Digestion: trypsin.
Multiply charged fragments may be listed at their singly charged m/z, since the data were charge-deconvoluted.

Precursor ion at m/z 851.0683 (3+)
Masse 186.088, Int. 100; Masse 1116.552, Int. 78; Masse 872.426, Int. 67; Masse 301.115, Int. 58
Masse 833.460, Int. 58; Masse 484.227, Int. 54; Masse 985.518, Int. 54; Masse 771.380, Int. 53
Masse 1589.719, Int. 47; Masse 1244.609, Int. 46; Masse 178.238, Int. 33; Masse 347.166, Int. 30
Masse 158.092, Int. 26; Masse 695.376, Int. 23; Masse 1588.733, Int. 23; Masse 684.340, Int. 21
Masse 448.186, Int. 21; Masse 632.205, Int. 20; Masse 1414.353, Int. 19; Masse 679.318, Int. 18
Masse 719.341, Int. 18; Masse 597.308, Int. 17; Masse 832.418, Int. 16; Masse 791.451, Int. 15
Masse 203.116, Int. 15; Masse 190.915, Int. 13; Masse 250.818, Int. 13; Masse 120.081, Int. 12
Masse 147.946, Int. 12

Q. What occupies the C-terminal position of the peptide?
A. Arginine, R.

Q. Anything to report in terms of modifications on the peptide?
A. Modified: yes (oxidation on M8).

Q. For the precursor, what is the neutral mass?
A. By the relation M = (m/z − 1.00728) × 3, M is 2550.183 Da.

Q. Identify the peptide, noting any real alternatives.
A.
- NADFIAAM(ox)LSEQQMLTSSIHGDR 99%

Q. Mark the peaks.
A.
mz,ion
186.09,b2
1116.55,y10
872.43,y8
301.12,b3
484.23,y4
985.52,y9
771.38,y7
1244.61,y11
347.17,y3
158.09,a2
1588.73,y14
684.34,y6
448.19,b4
597.31,y5
120.08,imm. F

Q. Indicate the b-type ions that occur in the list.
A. b2, b3 and b4.

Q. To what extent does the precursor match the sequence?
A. Theory gives m/z 851.0687; the error is then -0.5 ppm.

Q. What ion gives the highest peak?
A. The m/z 186.088 peak is b2, meaning the first 2 residues (NA), charge 1+.

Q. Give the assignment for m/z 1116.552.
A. The ion at m/z 1116.552 is y10, corresponding to the last 10 residues (MLTSSIHGDR), charge 1+.